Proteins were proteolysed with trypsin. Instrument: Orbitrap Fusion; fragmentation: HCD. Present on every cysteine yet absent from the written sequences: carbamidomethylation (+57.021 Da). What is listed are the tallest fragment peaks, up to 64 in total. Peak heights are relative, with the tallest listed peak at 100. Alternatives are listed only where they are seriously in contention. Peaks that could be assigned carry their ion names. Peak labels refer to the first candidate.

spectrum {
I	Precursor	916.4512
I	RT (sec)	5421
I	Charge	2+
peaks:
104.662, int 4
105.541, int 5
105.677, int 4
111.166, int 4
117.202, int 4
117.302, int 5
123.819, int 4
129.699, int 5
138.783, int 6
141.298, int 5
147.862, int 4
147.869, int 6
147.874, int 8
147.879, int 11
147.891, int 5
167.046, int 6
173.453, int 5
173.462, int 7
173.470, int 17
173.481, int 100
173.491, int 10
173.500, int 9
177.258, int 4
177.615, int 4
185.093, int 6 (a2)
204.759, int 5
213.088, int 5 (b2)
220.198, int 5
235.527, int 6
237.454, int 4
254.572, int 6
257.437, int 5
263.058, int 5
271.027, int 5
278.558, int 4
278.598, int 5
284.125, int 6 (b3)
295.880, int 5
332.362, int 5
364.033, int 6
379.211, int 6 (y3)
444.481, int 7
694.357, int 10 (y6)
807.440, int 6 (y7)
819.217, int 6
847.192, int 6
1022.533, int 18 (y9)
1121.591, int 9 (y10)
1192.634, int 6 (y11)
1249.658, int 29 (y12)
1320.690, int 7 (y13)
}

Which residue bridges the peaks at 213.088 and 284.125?
Gap of 71.037 observed, consistent with residue mass 71.037 for alanine (A).

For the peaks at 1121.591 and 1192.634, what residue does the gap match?
The residue matching the gap of 71.043 is alanine (A), residue mass 71.037.

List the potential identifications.
#1 DPANNAGAVNTIISDFGR, high